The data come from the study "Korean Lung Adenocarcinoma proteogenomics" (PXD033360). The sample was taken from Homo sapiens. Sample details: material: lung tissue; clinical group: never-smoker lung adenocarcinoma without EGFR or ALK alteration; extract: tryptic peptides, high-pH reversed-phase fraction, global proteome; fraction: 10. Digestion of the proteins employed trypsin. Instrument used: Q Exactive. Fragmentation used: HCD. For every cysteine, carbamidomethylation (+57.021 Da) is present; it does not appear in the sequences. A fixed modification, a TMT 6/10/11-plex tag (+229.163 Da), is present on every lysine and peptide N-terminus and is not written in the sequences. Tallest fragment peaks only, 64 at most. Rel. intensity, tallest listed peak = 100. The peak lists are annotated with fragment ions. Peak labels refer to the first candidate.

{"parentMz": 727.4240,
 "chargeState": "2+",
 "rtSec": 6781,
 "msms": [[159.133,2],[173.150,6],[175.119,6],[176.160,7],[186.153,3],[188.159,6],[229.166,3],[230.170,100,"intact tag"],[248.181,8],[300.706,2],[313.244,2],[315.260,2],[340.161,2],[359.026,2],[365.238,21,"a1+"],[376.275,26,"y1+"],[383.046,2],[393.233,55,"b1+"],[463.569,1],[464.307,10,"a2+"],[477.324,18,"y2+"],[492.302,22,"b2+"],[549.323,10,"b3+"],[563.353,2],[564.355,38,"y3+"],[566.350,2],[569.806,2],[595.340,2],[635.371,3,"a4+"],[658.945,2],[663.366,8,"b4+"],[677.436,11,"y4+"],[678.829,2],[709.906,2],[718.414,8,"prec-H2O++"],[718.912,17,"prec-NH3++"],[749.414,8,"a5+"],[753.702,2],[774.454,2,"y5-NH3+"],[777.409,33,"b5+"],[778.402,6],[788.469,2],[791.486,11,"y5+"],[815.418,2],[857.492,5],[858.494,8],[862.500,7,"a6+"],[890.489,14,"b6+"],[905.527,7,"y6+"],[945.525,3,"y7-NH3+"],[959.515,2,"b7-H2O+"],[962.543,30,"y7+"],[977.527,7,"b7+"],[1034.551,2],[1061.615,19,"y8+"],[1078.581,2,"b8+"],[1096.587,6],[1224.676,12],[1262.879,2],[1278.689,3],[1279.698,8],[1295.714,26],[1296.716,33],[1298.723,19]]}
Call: YVGNNISTK (confidence 0.99)
PTMs: only the fixed ones
Molecular formula: C59[13C]8H110N14[15N]2O19
Calculated monoisotopic mass: 1452.8342 Da
Precursor error: -0.5 ppm
Explained intensity: 71%
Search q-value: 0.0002
Precursor neutral mass: 1452.833 Da
Order not shown by the fragments: none